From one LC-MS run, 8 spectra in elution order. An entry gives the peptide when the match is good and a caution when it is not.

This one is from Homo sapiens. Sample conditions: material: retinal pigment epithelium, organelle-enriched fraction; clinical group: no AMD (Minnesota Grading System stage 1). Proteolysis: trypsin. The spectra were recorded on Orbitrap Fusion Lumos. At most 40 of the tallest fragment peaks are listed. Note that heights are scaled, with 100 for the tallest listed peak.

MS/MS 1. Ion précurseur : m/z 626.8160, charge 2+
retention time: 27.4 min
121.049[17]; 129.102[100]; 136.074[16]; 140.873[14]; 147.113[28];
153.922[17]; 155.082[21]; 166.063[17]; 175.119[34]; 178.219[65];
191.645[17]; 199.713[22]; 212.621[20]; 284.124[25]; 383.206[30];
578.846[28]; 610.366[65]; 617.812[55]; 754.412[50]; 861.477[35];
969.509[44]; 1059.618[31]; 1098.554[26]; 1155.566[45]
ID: PGEGGTGSPGPALR
Match confidence: 0.90
Share of listed intensity explained: 38%
Fragment annotation: b2 155.082; y1 175.119; b3 284.124; y6 610.366; p-H2O^2 617.812; y11 969.509; y12 1098.554; y13 1155.566

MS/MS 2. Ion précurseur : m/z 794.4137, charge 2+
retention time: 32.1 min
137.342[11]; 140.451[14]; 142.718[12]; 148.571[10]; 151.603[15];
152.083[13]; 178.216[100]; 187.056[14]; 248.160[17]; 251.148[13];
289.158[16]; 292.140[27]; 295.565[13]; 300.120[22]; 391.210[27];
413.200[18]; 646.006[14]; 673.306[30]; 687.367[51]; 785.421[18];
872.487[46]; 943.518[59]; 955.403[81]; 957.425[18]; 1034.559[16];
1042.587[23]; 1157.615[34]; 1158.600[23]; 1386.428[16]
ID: ETSIDVAGKPNEVTK
Match confidence: 0.90
Share of listed intensity explained: 35%
Fragment annotation: y2 248.160; b3-H2O 300.120; b4-H2O 413.200; y6 687.367; y8 872.487; y9 943.518; y10 1042.587; y11 1157.615

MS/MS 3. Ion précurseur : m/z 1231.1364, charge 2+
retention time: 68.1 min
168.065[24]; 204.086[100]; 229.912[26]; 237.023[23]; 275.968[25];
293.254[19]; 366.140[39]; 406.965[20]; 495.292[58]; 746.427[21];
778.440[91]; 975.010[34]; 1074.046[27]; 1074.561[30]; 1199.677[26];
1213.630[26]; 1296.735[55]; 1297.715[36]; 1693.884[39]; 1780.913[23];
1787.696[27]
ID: NLSPTPASPN[Deamidated]QGPPPQVPVSPGPPK
Match confidence: 0.75
Not ruled out: NLSPTPASPNQ[Deamidated]GPPPQVPVSPGPPK (0.10)
Fragment annotation (first sequence): y5 495.292; y8 778.440; y20^2 975.010; y22^2 1074.046; y12 1199.677; y13 1296.735; y17 1693.884; b18 1780.913

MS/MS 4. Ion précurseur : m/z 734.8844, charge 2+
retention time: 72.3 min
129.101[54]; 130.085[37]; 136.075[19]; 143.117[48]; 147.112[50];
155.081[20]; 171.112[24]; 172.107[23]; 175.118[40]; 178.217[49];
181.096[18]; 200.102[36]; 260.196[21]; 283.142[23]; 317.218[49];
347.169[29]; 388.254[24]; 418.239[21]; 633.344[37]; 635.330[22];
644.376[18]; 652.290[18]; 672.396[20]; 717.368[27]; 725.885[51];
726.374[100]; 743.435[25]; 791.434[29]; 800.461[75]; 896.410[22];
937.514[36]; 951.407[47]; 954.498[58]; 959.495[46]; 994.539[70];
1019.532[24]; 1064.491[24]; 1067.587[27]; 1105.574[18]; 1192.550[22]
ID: QAFQGHGAGNLAGLK
Match confidence: 0.99
Share of listed intensity explained: 66%
Fragment annotation: y1-H2O 129.101; y1-NH3 130.085; int(GL-CO) 143.117; y1 147.112; int(GL) 171.112; a2 172.107; b2 200.102; y2 260.196; y3 317.218; b3 347.169; y4 388.254; y13^2 635.330; b6-NH3 652.290; y7 672.396; p-H2O^2 725.885; p-NH3^2 726.374; y8 743.435; y9 800.461; y10 937.514; b10-NH3 951.407; y11 994.539; b11-NH3 1064.491; y12-NH3 1105.574; b13-NH3 1192.550

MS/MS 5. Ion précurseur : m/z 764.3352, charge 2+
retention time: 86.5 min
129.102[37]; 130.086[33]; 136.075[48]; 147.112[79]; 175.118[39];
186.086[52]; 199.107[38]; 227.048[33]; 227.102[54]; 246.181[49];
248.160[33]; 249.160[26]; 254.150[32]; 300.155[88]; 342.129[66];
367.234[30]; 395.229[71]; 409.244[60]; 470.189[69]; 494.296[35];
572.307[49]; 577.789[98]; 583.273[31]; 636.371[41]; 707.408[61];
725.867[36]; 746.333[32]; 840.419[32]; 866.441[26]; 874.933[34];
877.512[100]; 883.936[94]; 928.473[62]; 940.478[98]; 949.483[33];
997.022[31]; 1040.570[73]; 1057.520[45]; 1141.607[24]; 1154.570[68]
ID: no peptide assigned

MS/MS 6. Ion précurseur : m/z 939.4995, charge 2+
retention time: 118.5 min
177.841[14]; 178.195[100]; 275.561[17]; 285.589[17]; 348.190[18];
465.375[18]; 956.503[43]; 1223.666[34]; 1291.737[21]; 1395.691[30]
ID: LGALQGDGPLPAELEELR
Match confidence: 0.60
Fragment annotation: y8 956.503; y11 1223.666; y13 1395.691

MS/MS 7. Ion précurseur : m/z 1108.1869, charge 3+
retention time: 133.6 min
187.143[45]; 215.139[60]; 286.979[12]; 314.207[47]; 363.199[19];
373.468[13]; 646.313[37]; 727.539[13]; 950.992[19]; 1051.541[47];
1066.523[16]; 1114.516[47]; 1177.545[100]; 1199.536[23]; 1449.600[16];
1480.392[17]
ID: TLVLGFYDDAPPQDHFLTDPAFSEPADSTR
Match confidence: 0.60
Fragment annotation: a2 187.143; b2 215.139; b3 314.207; y3 363.199; y6 646.313; y20^2 1114.516; y11 1177.545

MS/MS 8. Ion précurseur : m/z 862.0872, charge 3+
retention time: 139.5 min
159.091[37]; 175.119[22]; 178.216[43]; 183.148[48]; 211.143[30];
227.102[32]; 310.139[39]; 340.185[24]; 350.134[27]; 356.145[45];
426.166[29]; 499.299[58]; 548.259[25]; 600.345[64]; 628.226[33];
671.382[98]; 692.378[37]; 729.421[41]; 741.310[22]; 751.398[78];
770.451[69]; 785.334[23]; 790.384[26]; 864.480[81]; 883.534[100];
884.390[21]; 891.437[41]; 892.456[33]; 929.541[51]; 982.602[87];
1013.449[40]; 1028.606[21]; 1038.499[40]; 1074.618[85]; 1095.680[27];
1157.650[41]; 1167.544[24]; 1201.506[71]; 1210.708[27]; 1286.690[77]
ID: SSWWTHVEMGPPDPILGVTEAFK
Match confidence: 0.90
Share of listed intensity explained: 31%
Fragment annotation: imm(W) 159.091; int(PPD) 310.139; y13^2 692.378; y7 751.398; b6 785.334; y8 864.480; b8 1013.449; y10 1074.618; b10 1201.506; y12 1286.690